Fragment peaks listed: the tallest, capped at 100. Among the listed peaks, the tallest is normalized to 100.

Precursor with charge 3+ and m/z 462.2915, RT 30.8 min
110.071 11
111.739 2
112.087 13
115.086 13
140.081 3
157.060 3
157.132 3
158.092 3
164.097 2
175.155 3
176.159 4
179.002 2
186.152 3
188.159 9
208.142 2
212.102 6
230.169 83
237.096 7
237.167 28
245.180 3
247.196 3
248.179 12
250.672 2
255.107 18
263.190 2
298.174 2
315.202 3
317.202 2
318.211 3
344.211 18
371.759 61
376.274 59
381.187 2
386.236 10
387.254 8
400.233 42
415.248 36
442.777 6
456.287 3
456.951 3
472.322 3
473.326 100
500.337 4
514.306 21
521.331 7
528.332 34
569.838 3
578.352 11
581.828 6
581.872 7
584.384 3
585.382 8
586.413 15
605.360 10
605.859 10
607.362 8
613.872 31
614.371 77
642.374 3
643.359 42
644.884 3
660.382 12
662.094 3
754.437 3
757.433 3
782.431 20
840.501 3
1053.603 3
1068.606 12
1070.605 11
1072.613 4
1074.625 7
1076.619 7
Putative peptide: (tmt)-NAIDRLPK(tmt)
Estimated probability: 0.99
Not ruled out: none in contention
PTMs: a TMT 6/10/11-plex tag on the N-terminus and a TMT 6/10/11-plex tag on K8 | Elemental formula: C56[13C]8H111N15[15N]2O16 | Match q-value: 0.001 | From protein: Rho GTPase-activating protein 15 (Arhgap15, Q811M1) | Position in protein: 194-201 | Observed mass: 1383.853 Da | Residues whose order the peaks leave open: none
Ions assigned: immonium R-NH3 = 112.087 | intact tag = 230.169 | y2(2+) = 237.167 | b1 = 344.211 | y4(2+) = 371.759 | y1 = 376.274 | a2 = 387.254 | b5(2+) = 400.233 | b2 = 415.248 | precursor-H2O(3+) = 456.287 | y2 = 473.326 | a3 = 500.337 | y7(2+) = 521.331 | b3 = 528.332 | y3 = 586.413 | b4 = 643.359 | b5-NH3 = 782.431

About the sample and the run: Species sampled: Mus musculus. Recorded for this sample: material: CD4+ T cell blasts; extract: streptavidin affinity purification; mixed: p110δ-AviTag vs control pull-down, unstimulated vs TCR-stimulated. Peptides were produced with trypsin as the protease. The fragmentation method was HCD, and the measurements were made on Q Exactive Plus.